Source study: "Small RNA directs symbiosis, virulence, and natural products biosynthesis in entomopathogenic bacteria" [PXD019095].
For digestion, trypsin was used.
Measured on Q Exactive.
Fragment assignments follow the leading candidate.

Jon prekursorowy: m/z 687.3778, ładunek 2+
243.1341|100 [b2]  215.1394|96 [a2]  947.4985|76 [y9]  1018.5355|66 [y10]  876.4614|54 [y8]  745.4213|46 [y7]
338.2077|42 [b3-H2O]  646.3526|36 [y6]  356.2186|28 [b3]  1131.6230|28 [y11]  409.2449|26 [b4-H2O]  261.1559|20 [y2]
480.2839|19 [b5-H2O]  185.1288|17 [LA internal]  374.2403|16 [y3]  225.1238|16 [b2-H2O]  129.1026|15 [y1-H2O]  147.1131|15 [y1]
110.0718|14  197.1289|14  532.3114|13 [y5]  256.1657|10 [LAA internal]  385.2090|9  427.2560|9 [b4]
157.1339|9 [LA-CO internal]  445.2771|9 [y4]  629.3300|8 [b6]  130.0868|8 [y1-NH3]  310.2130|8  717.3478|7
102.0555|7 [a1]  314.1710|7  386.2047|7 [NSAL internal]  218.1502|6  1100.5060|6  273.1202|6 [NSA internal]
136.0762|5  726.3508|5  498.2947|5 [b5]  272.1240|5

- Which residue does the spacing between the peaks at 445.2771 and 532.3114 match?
  The step is 87.0343; serine (S) has residue mass 87.0320 and matches it.

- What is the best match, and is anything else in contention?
  1) ELLAAMVNSALNK (0.99)

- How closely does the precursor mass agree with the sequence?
  That is an error of +1.9 ppm, since the calculated m/z is 687.3765.

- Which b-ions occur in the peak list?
  b2, b3, b4, b5 and b6.

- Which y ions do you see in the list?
  y1, y2, y3, y4, y5, y6, y7, y8, y9, y10 and y11.

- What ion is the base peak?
  m/z 243.1341 is labelled b2, which refers to the first 2 residues (EL), charge 1+.